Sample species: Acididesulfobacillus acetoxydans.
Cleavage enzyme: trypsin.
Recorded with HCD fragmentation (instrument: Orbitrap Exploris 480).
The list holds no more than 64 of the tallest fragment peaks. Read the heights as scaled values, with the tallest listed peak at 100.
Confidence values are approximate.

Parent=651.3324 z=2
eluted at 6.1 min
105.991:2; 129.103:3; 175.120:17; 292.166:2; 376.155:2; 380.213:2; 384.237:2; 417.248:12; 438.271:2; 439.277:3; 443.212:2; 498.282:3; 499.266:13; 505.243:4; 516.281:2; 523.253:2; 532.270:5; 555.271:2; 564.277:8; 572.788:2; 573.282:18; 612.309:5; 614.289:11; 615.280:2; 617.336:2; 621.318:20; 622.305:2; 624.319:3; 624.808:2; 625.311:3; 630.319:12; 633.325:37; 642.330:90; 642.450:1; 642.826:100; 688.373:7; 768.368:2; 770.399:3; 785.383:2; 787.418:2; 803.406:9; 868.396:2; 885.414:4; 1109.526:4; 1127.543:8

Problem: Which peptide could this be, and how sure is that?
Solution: LGGRDDRDIER (99%)

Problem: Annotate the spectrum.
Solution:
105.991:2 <n/a>; 129.103:3 <n/a>; 175.120:17 <y1>; 292.166:2 <n/a>; 376.155:2 <n/a>; 380.213:2 <n/a>; 384.237:2 <b4>; 417.248:12 <y3>; 438.271:2 <n/a>; 439.277:3 <n/a>; 443.212:2 <b8++>; 498.282:3 <n/a>; 499.266:13 <b5>; 505.243:4 <n/a>; 516.281:2 <n/a>; 523.253:2 <n/a>; 532.270:5 <y4>; 555.271:2 <b10-H2O++>; 564.277:8 <b10++>; 572.788:2 <n/a>; 573.282:18 <n/a>; 612.309:5 <n/a>; 614.289:11 <b6>; 615.280:2 <n/a>; 617.336:2 <n/a>; 621.318:20 <n/a>; 622.305:2 <n/a>; 624.319:3 <n/a>; 624.808:2 <n/a>; 625.311:3 <n/a>; 630.319:12 <n/a>; 633.325:37 <n/a>; 642.330:90 <precursor-H2O++>; 642.450:1 <n/a>; 642.826:100 <precursor-NH3++>; 688.373:7 <y5>; 768.368:2 <n/a>; 770.399:3 <b7>; 785.383:2 <y6-H2O>; 787.418:2 <n/a>; 803.406:9 <y6>; 868.396:2 <b8-NH3>; 885.414:4 <b8>; 1109.526:4 <b10-H2O>; 1127.543:8 <b10>

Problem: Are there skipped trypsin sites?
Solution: 2, C-terminal to R4 and R7.

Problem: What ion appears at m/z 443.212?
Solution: m/z 443.212 corresponds to b8++, i.e. the first 8 residues (LGGRDDRD), charge 2+.